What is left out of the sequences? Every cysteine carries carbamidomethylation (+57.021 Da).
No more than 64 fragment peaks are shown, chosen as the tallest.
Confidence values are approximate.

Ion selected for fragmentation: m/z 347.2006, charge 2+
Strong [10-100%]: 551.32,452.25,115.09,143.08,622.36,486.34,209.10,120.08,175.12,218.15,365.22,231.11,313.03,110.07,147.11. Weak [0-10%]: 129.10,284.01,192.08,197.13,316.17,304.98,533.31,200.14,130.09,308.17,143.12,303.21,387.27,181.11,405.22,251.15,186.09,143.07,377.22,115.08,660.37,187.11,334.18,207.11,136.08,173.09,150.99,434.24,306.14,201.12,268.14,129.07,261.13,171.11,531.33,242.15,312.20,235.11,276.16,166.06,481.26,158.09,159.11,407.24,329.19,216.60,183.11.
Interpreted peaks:
147.11 y1 +K
218.15 y2 +A
365.22 y3 +F
452.25 y4 +S
551.32 y5 +V
622.36 y6 +A
143.08 b2 +AA
242.15 b3 +V
129.10 y1-H2O
130.09 y1-NH3
200.14 y2-H2O
201.12 y2-NH3
434.24 y4-H2O
533.31 y5-H2O
115.09 a2
143.12 int. AV-CO
159.11 int. VS-CO
171.11 int. AV
187.11 int. VS
207.11 int. SF-CO
235.11 int. SF
306.14 int. SFA
316.17 int. VSF-H2O
334.18 int. VSF
405.22 int. AVSF
120.08 imm F
Putative peptide: AAVSFAK
Conf.: 99%
Mods: none
Precursor error: +1.3 ppm
Matched intensity: 69%
From protein: ADP/ATP translocase 2 (SLC25A5, P05141)
Position in protein: 4-10
Observed mass: 692.387 Da
Order taken from the database: none

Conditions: Species sampled: Homo sapiens. Dissociation method: HCD.